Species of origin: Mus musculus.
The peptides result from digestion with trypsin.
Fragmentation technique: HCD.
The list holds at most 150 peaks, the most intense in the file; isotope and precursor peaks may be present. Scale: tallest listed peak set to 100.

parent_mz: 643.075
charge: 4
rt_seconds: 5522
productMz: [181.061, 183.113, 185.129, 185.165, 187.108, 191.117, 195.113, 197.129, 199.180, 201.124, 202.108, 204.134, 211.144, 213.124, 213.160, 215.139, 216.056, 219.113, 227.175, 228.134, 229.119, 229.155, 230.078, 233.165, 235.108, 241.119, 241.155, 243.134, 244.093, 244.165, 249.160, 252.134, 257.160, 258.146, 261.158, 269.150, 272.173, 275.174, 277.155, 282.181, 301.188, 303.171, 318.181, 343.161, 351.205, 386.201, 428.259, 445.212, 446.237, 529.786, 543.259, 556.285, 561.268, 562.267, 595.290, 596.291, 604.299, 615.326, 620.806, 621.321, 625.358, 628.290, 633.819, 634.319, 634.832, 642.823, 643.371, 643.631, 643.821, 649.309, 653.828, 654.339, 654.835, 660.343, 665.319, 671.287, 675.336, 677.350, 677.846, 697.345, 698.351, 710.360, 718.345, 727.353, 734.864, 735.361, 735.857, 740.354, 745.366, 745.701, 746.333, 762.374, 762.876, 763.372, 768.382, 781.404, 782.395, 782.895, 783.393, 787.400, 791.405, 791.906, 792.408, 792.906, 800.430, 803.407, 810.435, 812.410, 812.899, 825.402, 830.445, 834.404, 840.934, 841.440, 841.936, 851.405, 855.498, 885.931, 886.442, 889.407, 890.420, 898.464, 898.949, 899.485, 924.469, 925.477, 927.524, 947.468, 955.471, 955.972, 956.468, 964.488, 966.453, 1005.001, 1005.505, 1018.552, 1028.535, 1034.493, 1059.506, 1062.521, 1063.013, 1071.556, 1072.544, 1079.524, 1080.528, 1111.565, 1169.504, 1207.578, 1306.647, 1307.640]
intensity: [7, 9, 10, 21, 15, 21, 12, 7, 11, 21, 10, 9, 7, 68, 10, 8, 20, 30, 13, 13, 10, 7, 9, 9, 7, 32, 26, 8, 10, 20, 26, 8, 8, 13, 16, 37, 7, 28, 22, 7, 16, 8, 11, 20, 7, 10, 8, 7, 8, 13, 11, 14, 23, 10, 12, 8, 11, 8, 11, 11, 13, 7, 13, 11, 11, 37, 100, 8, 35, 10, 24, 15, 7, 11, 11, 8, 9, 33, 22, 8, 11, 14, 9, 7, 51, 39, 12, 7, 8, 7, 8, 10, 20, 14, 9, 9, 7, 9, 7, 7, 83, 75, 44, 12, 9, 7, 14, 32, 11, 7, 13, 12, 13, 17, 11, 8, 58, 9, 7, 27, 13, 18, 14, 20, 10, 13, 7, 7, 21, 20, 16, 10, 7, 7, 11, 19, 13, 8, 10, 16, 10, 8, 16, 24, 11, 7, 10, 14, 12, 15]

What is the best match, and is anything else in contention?
  FAVQDVNDVLDLEWDRHLEQK (99%)

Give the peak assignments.
a2 (191.117), b2 (219.113), y2-H2O (257.160), y2-NH3 (258.146), y2 (275.174), b3 (318.181), int(VQD) (343.161), y3-H2O (386.201), b4 (446.237), b5-H2O (543.259), y8^2+ (556.285), b5 (561.268), b5 13C (562.267), y9^2+ (620.806), b6 (660.343), y10^2+ (677.350), y10^2+ 13C (677.846), y11^2+ (734.864), y11^2+ 13C (735.361), y11^2+ 13C2 (735.857), y12-H2O^2+ (782.395), y12-NH3^2+ (782.895), y12-NH3^2+ 13C (783.393), y12^2+ (791.405), y12^2+ 13C (791.906), y12^2+ 13C2 (792.408), y12^2+ 13C3 (792.906), y13^2+ (840.934), y13^2+ 13C (841.440), y13^2+ 13C2 (841.936), b8 (889.407), y14^2+ (898.464), y7 (925.477), y15^2+ (955.471), y15^2+ 13C (955.972), y15^2+ 13C2 (956.468), y16^2+ (1005.001), y16^2+ 13C (1005.505), y17^2+ (1062.521), y8 (1111.565)

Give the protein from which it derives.
Nuclear pore complex protein Nup214 (Nup214, Q80U93), residues 817 to 837.

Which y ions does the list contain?
y2, y7, y8, y9, y10, y11, y12, y13, y14, y15, y16 and y17.

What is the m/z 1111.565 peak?
mz=1111.565; ion=y8; description=the last 8 residues (WDRHLEQK), charge 1+